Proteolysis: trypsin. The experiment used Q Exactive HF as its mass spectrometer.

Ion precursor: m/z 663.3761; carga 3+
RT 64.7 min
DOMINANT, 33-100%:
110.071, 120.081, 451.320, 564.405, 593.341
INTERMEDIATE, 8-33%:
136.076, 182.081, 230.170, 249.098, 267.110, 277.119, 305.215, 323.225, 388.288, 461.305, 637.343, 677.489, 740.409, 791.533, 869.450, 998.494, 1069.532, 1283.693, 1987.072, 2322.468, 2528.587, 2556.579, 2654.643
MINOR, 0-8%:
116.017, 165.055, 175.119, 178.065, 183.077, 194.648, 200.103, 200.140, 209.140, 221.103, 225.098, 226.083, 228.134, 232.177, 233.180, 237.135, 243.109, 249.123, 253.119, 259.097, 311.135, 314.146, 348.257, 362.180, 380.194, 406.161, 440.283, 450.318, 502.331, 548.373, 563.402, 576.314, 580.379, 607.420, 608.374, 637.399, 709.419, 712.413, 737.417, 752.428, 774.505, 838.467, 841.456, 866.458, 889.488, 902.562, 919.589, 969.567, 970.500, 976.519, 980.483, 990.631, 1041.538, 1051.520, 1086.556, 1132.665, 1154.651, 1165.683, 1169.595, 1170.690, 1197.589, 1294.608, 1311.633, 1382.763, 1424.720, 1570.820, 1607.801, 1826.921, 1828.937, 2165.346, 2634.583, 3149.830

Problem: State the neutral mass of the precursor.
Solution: With 1.00728 as the proton mass, (m/z − 1.00728) × 3 = 1987.106 Da.

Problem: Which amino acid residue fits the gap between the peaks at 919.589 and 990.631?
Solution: They sit 71.042 apart, and that matches alanine (A) (residue mass 71.037).

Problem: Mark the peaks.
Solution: 451.320 [y_1 +K[TMTpro]], 564.405 [y_2 +L], 677.489 [y_3 +I], 791.533 [y_4 +N], 919.589 [y_5 +Q], 990.631 [y_6 +A], 593.341 [b_2 +C[Carbamidomethyl]K[TMTpro]], 740.409 [b_3 +F], 869.450 [b_4 +E], 998.494 [b_5 +E], 1069.532 [b_6 +A], 1197.589 [b_7 +Q], 1311.633 [b_8 +N], 1424.720 [b_9 +I], 774.505 [y_4-NH3], 902.562 [y_5-NH3], 576.314 [b_2-NH3], 980.483 [b_5-H2O], 1051.520 [b_6-H2O], 1294.608 [b_8-NH3], 712.413 [a_3], 841.456 [a_4], 970.500 [a_5], 1041.538 [a_6], 1169.595 [a_7], 200.103 [int. AQ], 200.140 [int. NI-CO], 228.134 [int. NI], 243.109 [int. QN], 249.123 [int. FE-CO], 277.119 [int. FE], 314.146 [int. AQN], 406.161 [int. FEE], 580.379 [int. K[TMTpro]F], 709.419 [int. K[TMTpro]FE], 838.467 [int. K[TMTpro]FEE], 120.081 [Imm-F], 305.215 [intact tag]

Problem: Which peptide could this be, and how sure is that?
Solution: C[Carbamidomethyl]K[TMTpro]FEEAQNILK[TMTpro]
Match confidence: secure, 99%

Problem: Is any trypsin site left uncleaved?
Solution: Number missed: 1, directly after K2.

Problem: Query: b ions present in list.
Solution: b2, b3, b4, b5, b6, b7, b8 and b9.

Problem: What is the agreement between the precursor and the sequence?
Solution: With a calculated m/z of 663.3759, the error comes to +0.3 ppm.